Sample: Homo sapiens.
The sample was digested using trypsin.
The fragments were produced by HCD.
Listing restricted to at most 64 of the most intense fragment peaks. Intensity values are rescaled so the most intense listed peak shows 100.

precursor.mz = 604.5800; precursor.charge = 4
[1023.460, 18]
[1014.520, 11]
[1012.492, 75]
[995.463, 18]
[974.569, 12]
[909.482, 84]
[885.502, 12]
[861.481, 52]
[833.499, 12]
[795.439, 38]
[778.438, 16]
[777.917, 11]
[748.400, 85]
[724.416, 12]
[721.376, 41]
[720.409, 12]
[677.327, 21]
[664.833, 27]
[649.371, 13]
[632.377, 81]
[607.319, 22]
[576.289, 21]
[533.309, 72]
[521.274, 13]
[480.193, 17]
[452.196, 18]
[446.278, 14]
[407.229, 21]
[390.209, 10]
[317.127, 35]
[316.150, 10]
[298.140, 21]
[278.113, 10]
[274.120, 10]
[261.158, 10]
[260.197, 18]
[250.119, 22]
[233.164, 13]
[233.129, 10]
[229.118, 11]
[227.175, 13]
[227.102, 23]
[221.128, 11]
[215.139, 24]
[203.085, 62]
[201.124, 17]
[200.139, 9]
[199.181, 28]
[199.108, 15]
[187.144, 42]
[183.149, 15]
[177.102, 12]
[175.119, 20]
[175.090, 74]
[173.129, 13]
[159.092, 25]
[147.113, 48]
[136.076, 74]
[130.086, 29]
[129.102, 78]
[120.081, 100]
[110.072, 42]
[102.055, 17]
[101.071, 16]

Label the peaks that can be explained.
- 147.113: y1
- 407.229: y3
- 521.274: y4
- 649.371: y5
- 885.502: y7
- 607.319: y10^2
- 664.833: y11^2
- 721.376: y12^2
- 777.917: y13^2
- 748.400: b6
- 861.481: b7
- 974.569: b8
- 129.102: y1-H2O
- 130.086: y1-NH3
- 720.409: a6
- 101.071: imm. Q
- 102.055: imm. E
- 110.072: imm. H
- 120.081: imm. F
- 136.076: imm. Y

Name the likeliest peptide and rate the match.
FRTLTELILDAQEHVKNPYK
Conf.: 99%

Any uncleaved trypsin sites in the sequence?
2 found, after R2 and K16.

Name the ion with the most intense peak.
Ion imm. F is the peak at m/z 120.081: the immonium ion of phenylalanine.